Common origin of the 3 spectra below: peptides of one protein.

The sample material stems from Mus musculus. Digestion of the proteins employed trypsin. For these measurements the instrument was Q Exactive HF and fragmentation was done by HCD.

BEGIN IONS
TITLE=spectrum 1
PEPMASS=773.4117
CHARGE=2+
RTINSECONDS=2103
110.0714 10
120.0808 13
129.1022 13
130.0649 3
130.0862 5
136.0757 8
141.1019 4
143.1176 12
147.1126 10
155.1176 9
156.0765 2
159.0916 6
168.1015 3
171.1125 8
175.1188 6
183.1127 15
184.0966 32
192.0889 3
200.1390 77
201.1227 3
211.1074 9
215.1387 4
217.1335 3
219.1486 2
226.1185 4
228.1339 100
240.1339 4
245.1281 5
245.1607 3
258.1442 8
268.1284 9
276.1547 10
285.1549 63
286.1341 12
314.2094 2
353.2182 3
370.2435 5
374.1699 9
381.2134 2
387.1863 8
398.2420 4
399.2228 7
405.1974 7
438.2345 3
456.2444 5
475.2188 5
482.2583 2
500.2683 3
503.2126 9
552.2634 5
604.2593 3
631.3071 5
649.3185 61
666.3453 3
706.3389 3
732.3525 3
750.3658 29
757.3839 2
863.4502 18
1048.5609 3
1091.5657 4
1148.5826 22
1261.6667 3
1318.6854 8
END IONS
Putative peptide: NLGIGK(+100.02)ITPFEEK - very strong
Interpreted peaks: 120.0808: immonium F, 129.1022: y1-H2O, 130.0862: y1-NH3, 143.1176: int. LG-CO, 147.1126: y1, 171.1125: int. LG, 200.1390: a2, 211.1074: b2-NH3, 215.1387: int. IT, 217.1335: int. PF-CO, 228.1339: b2, 245.1281: int. PF, 258.1442: y2-H2O, 268.1284: b3-NH3, 276.1547: y2, 285.1549: b3, 370.2435: a4, 374.1699: int. PFE, 381.2134: b4-NH3, 387.1863: y3-H2O, 398.2420: b4, 399.2228: int. IGK(+100.02), 405.1974: y3, 438.2345: b5-NH3, 456.2444: int. GIGK(+100.02), 475.2188: int. TPFE, 500.2683: int. GK(+100.02)IT, 503.2126: int. PFEE, 552.2634: y4, 631.3071: y5-H2O, 649.3185: y5, 666.3453: b6-NH3, 732.3525: y6-H2O, 750.3658: y6, 863.4502: y7, 1091.5657: y8, 1148.5826: y9, 1261.6667: y10, 1318.6854: y11

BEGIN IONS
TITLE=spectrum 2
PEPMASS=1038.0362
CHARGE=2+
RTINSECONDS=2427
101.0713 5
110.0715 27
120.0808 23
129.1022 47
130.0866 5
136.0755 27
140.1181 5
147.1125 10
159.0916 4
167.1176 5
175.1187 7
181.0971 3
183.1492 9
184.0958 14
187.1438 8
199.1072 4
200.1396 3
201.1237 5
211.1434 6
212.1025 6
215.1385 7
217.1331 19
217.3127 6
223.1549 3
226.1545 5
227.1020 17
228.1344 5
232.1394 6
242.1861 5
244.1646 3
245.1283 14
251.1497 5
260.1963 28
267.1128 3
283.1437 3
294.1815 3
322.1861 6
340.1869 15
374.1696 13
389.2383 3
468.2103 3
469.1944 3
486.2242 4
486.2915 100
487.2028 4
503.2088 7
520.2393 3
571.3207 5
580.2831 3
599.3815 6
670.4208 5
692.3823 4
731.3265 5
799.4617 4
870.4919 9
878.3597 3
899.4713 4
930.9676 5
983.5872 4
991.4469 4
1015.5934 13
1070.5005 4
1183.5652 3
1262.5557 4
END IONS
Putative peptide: ITPFEEK(+100.02)M(+15.99)IAEAIPELK - very strong
Interpreted peaks: 120.0808: immonium F, 129.1022: y1-H2O, 130.0866: y1-NH3, 147.1125: y1, 187.1438: a2, 215.1385: b2, 242.1861: y2-H2O, 260.1963: y2, 294.1815: b3-H2O, 340.1869: int. IPE, 374.1696: int. PFE, 389.2383: y3, 469.1944: int. EEK(+100.02)-H2O, 486.2915: y4, 487.2028: int. EEK(+100.02), 599.3815: y5, 731.3265: int. PFEEK(+100.02), 799.4617: y7, 870.4919: y8, 878.3597: int. PFEEK(+100.02)M(+15.99), 930.9676: y15 2+

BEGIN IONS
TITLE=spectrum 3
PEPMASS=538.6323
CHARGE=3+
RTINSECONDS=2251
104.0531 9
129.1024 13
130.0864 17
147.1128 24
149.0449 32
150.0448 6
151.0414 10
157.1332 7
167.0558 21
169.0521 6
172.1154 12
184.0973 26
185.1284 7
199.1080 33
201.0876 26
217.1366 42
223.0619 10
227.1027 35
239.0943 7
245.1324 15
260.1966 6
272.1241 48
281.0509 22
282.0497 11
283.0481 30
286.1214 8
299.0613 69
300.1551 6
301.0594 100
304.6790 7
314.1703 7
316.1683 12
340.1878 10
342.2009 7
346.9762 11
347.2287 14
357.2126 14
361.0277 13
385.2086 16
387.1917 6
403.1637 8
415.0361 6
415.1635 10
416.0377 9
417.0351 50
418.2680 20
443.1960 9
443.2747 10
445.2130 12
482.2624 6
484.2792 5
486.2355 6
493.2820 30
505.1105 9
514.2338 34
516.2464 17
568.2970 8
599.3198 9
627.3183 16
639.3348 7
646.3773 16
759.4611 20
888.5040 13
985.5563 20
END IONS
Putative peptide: MIAEAIPELK(+100.02)ASIK - very strong
Interpreted peaks: 104.0531: immonium M, 129.1024: y1-H2O, 130.0864: y1-NH3, 147.1128: y1, 217.1366: a2, 245.1324: b2, 260.1966: y2, 272.1241: int. AEA, 314.1703: int. IAE, 316.1683: b3, 340.1878: int. IPE, 347.2287: y3, 385.2086: int. IAEA, 418.2680: y4, 445.2130: b4, 484.2792: y8-H2O 2+, 493.2820: y8 2+, 516.2464: b5, 568.2970: int. PELK(+100.02), 639.3348: int. PELK(+100.02)A, 646.3773: y5, 759.4611: y6, 888.5040: y7, 985.5563: y8

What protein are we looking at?
Malate dehydrogenase, mitochondrial (Mdh2, P08249).

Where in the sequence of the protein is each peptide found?
NLGIGKITPFEEK (302-314), ITPFEEKMIAEAIPELK (308-324), MIAEAIPELKASIK (315-328).

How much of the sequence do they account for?
8% of the protein: 27 of 338 residues.